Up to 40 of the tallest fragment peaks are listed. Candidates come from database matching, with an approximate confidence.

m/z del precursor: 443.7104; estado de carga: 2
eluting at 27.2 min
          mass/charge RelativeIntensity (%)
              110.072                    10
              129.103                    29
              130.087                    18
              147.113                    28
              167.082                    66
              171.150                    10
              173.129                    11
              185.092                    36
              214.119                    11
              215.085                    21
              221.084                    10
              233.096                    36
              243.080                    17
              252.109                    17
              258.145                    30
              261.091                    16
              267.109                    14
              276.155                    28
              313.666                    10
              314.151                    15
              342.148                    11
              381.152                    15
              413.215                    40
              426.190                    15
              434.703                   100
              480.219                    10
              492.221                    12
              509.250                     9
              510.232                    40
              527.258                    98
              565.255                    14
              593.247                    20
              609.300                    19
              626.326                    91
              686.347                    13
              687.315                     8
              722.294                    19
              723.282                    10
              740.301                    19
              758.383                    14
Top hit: EMVNHEK 0.99
Formula: C36H59N11O13S; Intensity explained: 76%; From protein: Neurofilament medium polypeptide (NEFM, P07197); Taxon: Homo sapiens; Precursor neutral mass: 885.406 Da
Annotation:
  110.072 imm(H)
  129.103 y1-H2O
  130.087 y1-NH3
  147.113 y1
  214.119 int VN
  233.096 a2
  243.080 b2-H2O
  252.109 int NH
  258.145 y2-H2O
  261.091 b2
  267.109 int HE
  276.155 y2
  313.666 y5²⁺
  342.148 b3-H2O
  381.152 int NHE
  413.215 y3
  434.703 parent-H2O²⁺
  480.219 int VNHE
  509.250 y4-H2O
  510.232 y4-NH3
  527.258 y4
  593.247 b5-H2O
  609.300 y5-NH3
  626.326 y5
  722.294 b6-H2O
  723.282 b6-NH3
  740.301 b6

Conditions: The sample originates from Homo sapiens. The experiment used HCD for fragmentation.